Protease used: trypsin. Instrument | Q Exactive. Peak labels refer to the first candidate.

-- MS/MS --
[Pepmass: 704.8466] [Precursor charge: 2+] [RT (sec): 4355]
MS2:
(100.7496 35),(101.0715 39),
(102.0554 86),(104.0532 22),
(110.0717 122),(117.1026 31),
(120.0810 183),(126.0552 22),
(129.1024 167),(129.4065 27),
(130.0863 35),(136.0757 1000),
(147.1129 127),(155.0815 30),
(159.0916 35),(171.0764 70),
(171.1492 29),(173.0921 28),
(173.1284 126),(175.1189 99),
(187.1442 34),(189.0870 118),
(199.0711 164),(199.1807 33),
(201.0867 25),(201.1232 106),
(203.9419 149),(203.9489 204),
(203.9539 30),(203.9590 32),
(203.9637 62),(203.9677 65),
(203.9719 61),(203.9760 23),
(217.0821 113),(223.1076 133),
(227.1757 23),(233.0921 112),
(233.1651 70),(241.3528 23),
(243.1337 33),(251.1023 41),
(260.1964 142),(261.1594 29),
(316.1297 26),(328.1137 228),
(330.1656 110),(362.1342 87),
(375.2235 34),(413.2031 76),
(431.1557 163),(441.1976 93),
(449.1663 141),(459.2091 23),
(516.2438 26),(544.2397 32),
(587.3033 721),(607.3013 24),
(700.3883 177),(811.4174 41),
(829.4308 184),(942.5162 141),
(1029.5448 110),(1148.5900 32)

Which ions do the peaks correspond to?
y1+ +K	147.1129
y2+ +L	260.1964
y3+ +D	375.2235
y5+ +PD	587.3033
y6+ +I	700.3883
y7+ +E	829.4308
y8+ +I	942.5162
y9+ +S	1029.5448
b2+ +ES	217.0821
y1-H2O+	129.1024
y1-NH3+	130.0863
y7-H2O+	811.4174
b2-H2O+	199.0711
b3-H2O+	362.1342
b4-H2O+	449.1663
a1+	102.0554
a2+	189.0870
int. SI-CO	173.1284
int. SI	201.1232
int. SY-CO	223.1076
int. SY-H2O	233.0921
int. IE	243.1337
int. SY	251.1023
int. PDD	328.1137
int. SIE	330.1656
int. IPDD	441.1976
imm Y	136.0757

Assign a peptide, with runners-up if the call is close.
ESYSIEIPDDLK
Reliability: almost certain